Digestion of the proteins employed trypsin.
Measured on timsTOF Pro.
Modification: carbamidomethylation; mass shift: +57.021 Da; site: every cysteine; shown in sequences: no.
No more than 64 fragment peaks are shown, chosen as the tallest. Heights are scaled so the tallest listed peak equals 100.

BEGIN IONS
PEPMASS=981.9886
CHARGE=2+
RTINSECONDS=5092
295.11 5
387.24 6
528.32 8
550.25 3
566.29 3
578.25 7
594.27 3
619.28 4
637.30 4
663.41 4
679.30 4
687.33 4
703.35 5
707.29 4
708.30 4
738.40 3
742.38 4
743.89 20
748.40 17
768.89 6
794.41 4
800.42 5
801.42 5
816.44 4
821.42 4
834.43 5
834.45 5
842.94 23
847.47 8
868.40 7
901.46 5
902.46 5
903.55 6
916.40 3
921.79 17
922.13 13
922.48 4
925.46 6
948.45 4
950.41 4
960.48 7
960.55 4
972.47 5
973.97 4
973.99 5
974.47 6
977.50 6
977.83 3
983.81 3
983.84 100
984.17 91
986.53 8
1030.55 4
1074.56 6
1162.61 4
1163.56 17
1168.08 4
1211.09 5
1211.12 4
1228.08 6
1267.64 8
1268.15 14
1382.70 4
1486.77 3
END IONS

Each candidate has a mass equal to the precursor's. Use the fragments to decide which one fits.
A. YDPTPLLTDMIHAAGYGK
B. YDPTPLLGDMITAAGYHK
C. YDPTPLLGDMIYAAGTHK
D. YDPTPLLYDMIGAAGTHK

Candidate A. The number of matched b and y ions is 11 for A, 8 for B, 8 for C and 7 for D.

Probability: 99%
Matched peaks: 566.29 = y6, 687.33 = b6, 703.35 = y7, 743.89 = y14^2+, 794.41 = y15^2+, 800.42 = b7, 816.44 = y8, 834.43 = y16-NH3^2+, 842.94 = y16^2+, 901.46 = b8, 902.46 = b8 isotope, 1163.56 = y11, 1486.77 = y14
Probably mixed in: YMIQTYDSIVTFDIPR [z=2] - 295.11 = b2, 637.30 = b5, 748.40 = y6, 847.47 = y7, 960.55 = y8, 1162.61 = y10